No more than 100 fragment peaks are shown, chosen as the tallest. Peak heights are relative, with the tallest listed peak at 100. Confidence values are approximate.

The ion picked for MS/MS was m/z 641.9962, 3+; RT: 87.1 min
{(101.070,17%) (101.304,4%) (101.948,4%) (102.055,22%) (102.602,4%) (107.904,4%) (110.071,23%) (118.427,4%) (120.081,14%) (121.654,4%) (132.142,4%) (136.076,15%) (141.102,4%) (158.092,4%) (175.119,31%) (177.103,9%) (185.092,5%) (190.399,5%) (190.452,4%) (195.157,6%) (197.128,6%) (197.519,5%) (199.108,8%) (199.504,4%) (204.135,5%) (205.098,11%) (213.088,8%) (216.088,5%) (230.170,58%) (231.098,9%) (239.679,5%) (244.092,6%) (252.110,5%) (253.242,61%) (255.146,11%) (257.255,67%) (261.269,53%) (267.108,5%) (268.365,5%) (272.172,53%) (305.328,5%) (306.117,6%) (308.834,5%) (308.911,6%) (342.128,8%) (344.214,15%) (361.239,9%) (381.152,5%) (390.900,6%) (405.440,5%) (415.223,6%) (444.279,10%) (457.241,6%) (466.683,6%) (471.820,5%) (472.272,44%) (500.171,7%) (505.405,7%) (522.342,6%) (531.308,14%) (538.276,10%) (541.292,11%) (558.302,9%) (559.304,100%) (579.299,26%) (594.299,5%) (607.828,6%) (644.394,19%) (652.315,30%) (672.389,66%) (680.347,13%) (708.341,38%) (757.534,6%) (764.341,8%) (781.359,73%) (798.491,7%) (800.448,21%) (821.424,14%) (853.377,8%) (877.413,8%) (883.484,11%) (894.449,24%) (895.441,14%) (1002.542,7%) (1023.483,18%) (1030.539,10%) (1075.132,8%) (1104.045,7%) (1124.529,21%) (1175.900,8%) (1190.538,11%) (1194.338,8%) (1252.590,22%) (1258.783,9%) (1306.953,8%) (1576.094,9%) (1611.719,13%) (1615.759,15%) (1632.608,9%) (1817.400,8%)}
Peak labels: [(175.119, "y1"), (272.172, "y2"), (538.276, "y4"), (652.315, "y5"), (781.359, "y6"), (894.449, "y7"), (1023.483, "y8"), (1124.529, "y9"), (1252.590, "y10"), (344.214, "b1"), (472.272, "b2"), (559.304, "b3"), (672.389, "b4"), (800.448, "b5"), (1030.539, "b7"), (158.092, "y1-NH3"), (255.146, "y2-NH3"), (877.413, "y7-NH3"), (541.292, "b3-H2O"), (883.484, "b6-H2O"), (444.279, "a2"), (531.308, "a3"), (644.394, "a4"), (1002.542, "a7"), (213.088, "int TE-H2O"), (231.098, "int TE"), (244.092, "int EN"), (252.110, "int NH"), (267.108, "int HE"), (381.152, "int ENH"), (457.241, "int QSLQ"), (101.070, "imm Q"), (102.055, "imm E"), (110.071, "imm H"), (230.170, "tag ion")]
Best hit: (tmt)-NQSLQTEIENHEPR (0.99)
Modified residues: a TMT 6/10/11-plex tag on the N-terminus | Chemical formula: C77[13C]4H131N24[15N]O29 | Monoisotopic mass: 1922.9649 Da | Share of listed intensity explained: 54% | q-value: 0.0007 | Observed mass: 1922.967 Da

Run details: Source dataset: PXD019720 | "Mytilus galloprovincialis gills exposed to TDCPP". The sample derives from Mytilus galloprovincialis. Sample conditions: run type: fraction series; material: gills; mixed conditions: control, solvent control (acetone) and TDCPP 10 µg/L at 7 and 28 days; extract: high pH reversed-phase peptide fraction; fraction: fraction 1. Proteins were subjected to digestion with trypsin. Acquisition was done on LTQ Orbitrap Elite.